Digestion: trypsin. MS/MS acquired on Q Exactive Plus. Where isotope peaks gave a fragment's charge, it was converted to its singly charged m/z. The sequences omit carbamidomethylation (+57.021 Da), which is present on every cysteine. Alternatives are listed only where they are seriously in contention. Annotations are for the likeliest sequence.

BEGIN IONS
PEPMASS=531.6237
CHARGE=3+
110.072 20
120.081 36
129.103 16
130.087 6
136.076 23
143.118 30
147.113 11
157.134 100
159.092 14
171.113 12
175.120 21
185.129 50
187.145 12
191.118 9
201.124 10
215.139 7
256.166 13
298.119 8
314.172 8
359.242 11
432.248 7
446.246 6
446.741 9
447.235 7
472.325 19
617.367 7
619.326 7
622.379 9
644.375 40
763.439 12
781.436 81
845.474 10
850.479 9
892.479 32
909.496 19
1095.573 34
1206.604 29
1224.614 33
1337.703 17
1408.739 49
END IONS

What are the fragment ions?
y1	175.120
y3	359.242
y4	472.325
y6	644.375
y7	781.436
y8	909.496
y9	1095.573
y10	1224.614
y11	1337.703
y12	1408.739
b2	185.129
b3	256.166
y8-H2O²⁺	446.246
y8-NH3²⁺	446.741
y10-H2O	1206.604
a2	157.134
int. AIE	314.172
imm H	110.072
imm W	159.092

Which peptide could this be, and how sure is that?
ALAIEWQHGDLALR
Certainty: very strong

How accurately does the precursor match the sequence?
The calculated m/z equals 531.6230; accordingly, the error equals +1.4 ppm.

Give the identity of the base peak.
The peak at m/z 157.134 is a2: the first 2 residues (AL), charge 1+, minus CO.

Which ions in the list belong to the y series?
y1, y3, y4, y6, y7, y8, y9, y10, y11 and y12.